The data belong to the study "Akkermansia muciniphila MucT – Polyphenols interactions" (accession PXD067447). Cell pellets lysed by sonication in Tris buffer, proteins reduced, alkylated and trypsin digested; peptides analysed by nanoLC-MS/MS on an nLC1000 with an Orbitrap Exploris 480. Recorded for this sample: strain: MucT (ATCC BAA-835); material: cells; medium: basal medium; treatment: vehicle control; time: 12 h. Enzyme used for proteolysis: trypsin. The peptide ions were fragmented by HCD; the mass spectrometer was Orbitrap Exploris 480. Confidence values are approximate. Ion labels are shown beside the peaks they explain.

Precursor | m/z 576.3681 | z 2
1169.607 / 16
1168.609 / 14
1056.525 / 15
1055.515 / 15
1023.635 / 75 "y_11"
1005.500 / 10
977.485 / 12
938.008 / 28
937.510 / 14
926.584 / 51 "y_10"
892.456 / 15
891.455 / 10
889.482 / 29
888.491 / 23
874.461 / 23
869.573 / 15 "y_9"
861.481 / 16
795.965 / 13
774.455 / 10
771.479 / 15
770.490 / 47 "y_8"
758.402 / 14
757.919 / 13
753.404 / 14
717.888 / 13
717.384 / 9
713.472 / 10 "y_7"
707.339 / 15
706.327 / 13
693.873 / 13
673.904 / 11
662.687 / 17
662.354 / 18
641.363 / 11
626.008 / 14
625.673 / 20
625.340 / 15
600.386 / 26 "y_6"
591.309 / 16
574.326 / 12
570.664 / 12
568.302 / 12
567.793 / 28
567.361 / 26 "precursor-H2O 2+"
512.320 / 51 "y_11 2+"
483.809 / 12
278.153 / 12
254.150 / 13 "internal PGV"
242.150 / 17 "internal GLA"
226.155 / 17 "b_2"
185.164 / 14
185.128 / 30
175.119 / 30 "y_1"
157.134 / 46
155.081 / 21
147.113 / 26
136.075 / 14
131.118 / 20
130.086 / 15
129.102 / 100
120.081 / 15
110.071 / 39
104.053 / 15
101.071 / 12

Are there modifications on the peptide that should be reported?
None to report.

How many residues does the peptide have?
Its length is 12 residues.

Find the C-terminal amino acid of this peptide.
R, arginine.

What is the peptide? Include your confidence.
1. KPGVGLGLALAR 99%

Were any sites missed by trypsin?
None.

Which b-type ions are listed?
b2.

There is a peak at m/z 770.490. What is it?
m/z 770.490 = y_8; the last 8 residues (GLGLALAR), charge 1+.

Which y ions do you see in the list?
y1, y6, y7, y8, y9, y10 and y11.